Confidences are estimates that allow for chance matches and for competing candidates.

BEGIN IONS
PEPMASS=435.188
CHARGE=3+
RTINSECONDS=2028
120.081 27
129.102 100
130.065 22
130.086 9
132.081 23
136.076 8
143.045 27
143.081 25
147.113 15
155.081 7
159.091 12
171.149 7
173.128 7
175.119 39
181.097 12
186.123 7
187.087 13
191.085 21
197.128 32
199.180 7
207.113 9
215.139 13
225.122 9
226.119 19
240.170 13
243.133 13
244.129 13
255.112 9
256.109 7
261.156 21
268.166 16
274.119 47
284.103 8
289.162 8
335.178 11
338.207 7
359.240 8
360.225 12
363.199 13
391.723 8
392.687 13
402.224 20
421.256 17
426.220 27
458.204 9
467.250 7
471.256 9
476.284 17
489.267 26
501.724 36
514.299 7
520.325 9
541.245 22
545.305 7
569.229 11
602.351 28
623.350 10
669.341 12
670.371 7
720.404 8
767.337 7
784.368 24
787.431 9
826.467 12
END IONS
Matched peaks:
175.119,y1 +R
289.162,y2 +N
426.220,y3 +H
541.245,y4 +D
669.341,y5 +K
335.178,y5 2+
784.368,y6 +D
392.687,y6 2+
458.204,y7 2+ +M
501.724,y8 2+ +S
767.337,y6-NH3
284.103,b2-H2O
274.119,a2
159.091,immonium W
ID: DWSMDKDHNR, 99%
Modified residues: none
Elemental formula: C53H78N18O19S
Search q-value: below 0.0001
Specificity: one end was not made by the enzyme
Order taken from the database: D1-W2

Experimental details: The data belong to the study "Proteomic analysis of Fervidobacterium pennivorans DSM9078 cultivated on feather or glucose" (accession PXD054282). Sampled organism(s): Fervidobacterium pennivorans DSM 9078. Enzyme: trypsin. Acquisition instrument: Orbitrap Exploris 480.